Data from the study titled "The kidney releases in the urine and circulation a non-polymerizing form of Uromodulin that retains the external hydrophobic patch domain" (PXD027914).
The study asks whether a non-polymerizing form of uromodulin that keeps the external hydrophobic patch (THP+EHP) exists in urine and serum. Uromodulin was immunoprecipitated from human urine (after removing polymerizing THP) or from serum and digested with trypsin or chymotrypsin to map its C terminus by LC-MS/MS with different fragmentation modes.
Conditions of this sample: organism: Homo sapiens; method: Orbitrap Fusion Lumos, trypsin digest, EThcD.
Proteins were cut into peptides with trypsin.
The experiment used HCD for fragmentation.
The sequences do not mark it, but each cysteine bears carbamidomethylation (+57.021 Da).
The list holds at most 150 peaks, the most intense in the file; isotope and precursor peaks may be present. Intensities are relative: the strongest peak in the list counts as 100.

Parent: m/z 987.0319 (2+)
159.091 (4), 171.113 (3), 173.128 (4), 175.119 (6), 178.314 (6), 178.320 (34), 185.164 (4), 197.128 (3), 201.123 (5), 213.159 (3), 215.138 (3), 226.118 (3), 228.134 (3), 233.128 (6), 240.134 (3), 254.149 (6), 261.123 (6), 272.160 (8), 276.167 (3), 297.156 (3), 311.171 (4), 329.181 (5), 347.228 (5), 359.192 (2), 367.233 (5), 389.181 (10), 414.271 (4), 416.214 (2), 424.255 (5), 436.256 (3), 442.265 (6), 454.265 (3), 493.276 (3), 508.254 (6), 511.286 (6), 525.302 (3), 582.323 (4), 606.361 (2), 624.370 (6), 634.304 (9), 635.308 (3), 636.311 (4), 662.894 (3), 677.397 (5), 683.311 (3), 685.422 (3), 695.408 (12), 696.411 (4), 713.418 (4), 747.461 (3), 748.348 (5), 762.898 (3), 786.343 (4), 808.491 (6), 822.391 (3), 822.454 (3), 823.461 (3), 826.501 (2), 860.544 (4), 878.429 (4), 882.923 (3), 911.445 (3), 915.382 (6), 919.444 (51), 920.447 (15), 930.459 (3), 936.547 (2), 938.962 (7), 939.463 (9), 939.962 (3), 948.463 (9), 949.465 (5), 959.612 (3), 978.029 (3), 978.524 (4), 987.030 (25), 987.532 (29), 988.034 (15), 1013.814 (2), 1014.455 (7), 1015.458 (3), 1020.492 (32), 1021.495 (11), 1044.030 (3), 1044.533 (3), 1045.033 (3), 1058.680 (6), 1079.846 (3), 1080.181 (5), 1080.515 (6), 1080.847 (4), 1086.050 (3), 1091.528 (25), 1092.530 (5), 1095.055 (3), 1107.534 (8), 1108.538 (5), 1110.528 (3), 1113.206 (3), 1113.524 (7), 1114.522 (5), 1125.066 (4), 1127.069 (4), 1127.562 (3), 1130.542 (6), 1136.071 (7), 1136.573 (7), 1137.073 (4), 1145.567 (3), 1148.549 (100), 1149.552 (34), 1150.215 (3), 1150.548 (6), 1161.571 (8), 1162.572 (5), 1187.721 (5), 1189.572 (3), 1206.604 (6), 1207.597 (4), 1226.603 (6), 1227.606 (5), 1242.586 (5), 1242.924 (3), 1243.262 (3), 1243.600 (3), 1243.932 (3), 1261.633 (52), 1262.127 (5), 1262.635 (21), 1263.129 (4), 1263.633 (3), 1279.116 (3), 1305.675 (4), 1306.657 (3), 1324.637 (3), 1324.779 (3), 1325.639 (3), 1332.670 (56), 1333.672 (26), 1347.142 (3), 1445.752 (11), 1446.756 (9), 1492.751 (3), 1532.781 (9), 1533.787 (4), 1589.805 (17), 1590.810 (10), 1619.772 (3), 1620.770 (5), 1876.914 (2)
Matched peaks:
987.53: p++ iso1
987.03: p++
988.03: p++ iso2
1113.52: b10
1014.46: b9
1226.60: b11
915.38: b8
1058.68: y10
201.12: b2
1227.61: b11 iso1
347.23: y3
1187.72: y11
1114.52: b10 iso1
173.13: a2
786.34: b7
978.52: p-H2O++ iso1
860.54: y8
747.46: y7
978.03: p-H2O++
822.45: y15++
1015.46: b9 iso1
662.89: y12++
1324.78: y12
959.61: y9
Potential peptides:
  SLEGDFHEVVLTLSVTVK (90%)
Mods: none
Theoretical neutral mass: 1972.0517 Da
Share of listed intensity explained: 14%
Bond coverage: 9 of 17
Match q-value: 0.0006
Neutral mass: 1972.049 Da
Order taken from the database: S1-L2, G4-F6, T12-V15, T16-K18
Probably co-isolated: GLTLGSLALGATPWQTMTR (2+, m/z 987.53): b2 171.11, y1 175.12, b3 272.16, y2 276.17, b5 442.27, y4 508.25, y5 636.31, b8 713.42, y6 822.39, b9 826.50, y7 919.44, y8 1020.49, y9 1091.53, y10 1148.55, y11 1261.63, y12 1332.67, y13 1445.75, y14 1532.78, y15 1589.81